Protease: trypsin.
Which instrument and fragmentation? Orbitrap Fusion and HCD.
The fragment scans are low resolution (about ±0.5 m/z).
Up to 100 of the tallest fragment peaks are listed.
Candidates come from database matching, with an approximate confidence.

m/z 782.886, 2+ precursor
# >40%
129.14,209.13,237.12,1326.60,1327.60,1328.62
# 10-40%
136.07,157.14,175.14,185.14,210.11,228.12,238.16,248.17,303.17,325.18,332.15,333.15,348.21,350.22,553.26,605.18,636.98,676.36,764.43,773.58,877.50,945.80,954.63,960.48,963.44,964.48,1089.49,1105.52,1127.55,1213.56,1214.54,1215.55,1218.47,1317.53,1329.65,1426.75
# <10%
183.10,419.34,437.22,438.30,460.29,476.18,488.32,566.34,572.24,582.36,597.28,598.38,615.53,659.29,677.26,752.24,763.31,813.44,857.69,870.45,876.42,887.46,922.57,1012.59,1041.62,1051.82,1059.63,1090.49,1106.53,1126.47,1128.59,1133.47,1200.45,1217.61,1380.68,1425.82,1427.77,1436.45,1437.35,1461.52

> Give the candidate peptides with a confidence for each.
* SPYQEFTDHLVKT - 0.99

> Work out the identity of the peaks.
immonium Y 136.07
y2 248.17
a2 157.14
b2 185.14
b10 1218.47
b9++ 553.26
b5 605.18
b11 1317.53
y9 1089.49
b3 348.21
b9 1105.52
y8 960.48
b6 752.24
y7 813.44
b4 476.18
y5 597.28
y10 1217.61
y11 1380.68
y9 iso1 1090.49
b9 iso1 1106.53
y4 460.29